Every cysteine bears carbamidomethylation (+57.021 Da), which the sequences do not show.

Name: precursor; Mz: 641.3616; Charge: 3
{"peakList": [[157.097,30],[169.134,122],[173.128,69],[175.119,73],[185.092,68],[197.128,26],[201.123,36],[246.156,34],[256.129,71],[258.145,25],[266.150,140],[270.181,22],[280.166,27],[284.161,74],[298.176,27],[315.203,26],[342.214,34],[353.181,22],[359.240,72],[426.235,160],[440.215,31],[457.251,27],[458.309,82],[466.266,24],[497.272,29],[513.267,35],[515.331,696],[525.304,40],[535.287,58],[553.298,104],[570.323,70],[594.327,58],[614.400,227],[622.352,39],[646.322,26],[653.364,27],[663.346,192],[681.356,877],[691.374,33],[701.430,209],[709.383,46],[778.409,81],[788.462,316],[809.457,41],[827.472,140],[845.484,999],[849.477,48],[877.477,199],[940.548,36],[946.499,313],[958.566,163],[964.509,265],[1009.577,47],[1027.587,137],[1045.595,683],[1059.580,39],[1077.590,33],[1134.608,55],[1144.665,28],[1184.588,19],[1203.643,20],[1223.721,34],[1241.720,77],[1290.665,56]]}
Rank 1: SPAPSLQPVSIGSSVGVIAR
Posterior probability: 99%
Modifications: none; Calculated monoisotopic mass: 1921.0633 Da; Mass error: -0.2 ppm; Share of listed intensity explained: 95%; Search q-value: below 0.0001; Stretches of unproven order: S1-P2
Peak labels: y9 at 845.48, b7 at 681.36, y5 at 515.33, y11 at 1045.60, y8 at 788.46, b10-H2O at 946.50, b10 at 964.51, y6 at 614.40, y7 at 701.43, b9 at 877.48, b7-H2O at 663.35, y10 at 958.57, int(PSLQ) at 426.24, int(PAP) at 266.15, y9-H2O at 827.47, y11-H2O at 1027.59, int(PV-CO) at 169.13, b6 at 553.30, y4 at 458.31, b8 at 778.41, y13 at 1241.72, int(PVS) at 284.16, y1 at 175.12, y3 at 359.24, b3 at 256.13, int(SL-CO) at 173.13, b2 at 185.09, int(PAPSLQ) at 594.33, b6-H2O at 535.29, b14-H2O at 1290.67, b12 at 1134.61, a9 at 849.48, a6 at 525.30, int(PSLQPV) at 622.35, b11-H2O at 1059.58, y10-H2O at 940.55, int(SL) at 201.12, y13-H2O at 1223.72, y3-NH3 at 342.21, y2 at 246.16, b11 at 1077.59, b5 at 440.22, a2 at 157.10, y12 at 1144.67, a7 at 653.36, int(PSL-H2O) at 280.17, int(PSL) at 298.18, int(PV) at 197.13, int(SIG) at 258.15, int(PAPSL) at 466.27, b4 at 353.18, int(GVI) at 270.18, b13-H2O at 1203.64

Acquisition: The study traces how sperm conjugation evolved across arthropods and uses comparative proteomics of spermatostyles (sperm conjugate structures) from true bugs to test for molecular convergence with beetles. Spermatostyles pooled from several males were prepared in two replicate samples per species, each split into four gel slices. Conditions of this sample: organism: Cuerna striata; material: spermatostyles (pooled from several males); extract: SDS-PAGE gel slice, in-gel tryptic digest; fraction: gel slice 2. Proteins were digested with trypsin. The instrument was Orbitrap Fusion Lumos.